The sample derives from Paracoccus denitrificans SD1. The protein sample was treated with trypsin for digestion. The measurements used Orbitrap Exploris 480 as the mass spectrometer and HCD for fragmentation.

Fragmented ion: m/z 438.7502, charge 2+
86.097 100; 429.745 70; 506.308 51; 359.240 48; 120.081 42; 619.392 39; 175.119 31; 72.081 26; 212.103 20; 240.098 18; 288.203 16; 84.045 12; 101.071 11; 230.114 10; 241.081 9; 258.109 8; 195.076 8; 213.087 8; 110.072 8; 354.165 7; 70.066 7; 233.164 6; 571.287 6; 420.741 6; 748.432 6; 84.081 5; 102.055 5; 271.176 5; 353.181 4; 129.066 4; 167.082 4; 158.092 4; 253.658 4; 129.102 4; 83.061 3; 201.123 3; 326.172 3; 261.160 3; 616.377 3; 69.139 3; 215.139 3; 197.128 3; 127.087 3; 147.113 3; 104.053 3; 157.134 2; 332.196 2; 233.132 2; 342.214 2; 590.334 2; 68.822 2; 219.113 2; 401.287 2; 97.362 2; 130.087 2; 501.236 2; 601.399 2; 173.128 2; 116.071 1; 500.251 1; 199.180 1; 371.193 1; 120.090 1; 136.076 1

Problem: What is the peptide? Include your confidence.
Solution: QELFAIR
Match confidence: confident

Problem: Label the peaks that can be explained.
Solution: 175.12 (y1 +R); 288.20 (y2 +I); 359.24 (y3 +A); 506.31 (y4 +F); 253.66 (y4^2); 619.39 (y5 +L); 748.43 (y6 +E); 258.11 (b2 +QE); 371.19 (b3 +L); 158.09 (y1-NH3); 271.18 (y2-NH3); 342.21 (y3-NH3); 240.10 (b2-H2O); 241.08 (b2-NH3); 353.18 (b3-H2O); 354.17 (b3-NH3); 500.25 (b4-H2O); 501.24 (b4-NH3); 571.29 (b5-H2O); 101.07 (a1); 230.11 (a2); 429.75 (precursor-H2O^2); 219.11 (int(FA)); 233.16 (int(LF-CO)); 261.16 (int(LF)); 332.20 (int(LFA)); 84.05 (E-H2O immonium); 86.10 (L/I immonium); 102.06 (E immonium); 120.08 (F immonium)

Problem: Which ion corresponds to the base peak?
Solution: Ion: L/I immonium. m/z: 86.097. Corresponds to the immonium ion of leucine or isoleucine.

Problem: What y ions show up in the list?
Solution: y1, y2, y3, y4, y5 and y6.